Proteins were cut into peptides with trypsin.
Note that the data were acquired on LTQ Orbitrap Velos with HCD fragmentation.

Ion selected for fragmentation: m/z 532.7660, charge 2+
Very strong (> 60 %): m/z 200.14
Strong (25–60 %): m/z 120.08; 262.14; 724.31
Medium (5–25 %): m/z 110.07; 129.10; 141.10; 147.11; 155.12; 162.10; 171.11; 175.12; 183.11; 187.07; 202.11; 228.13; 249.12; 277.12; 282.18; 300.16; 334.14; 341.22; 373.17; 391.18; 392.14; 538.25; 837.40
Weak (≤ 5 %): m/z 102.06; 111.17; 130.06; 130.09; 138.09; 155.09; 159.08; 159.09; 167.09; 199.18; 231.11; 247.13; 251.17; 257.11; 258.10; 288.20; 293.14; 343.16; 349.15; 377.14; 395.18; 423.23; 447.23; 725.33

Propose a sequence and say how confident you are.
NLLGEFEDK
Confidence in the match: 0.99

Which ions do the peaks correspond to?
147.11 → y1
262.14 → y2
391.18 → y3
538.25 → y4
724.31 → y6
837.40 → y7
228.13 → b2
341.22 → b3
129.10 → y1-H2O
130.09 → y1-NH3
373.17 → y3-H2O
200.14 → a2
159.08 → internal GE-CO
171.11 → internal LG
187.07 → internal GE
249.12 → internal EF-CO
277.12 → internal EF
300.16 → internal LGE
334.14 → internal GEF
392.14 → internal FED
102.06 → E immonium
120.08 → F immonium

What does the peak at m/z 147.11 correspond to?
For m/z 147.11, the assignment is y1: the last residue (K), charge 1+.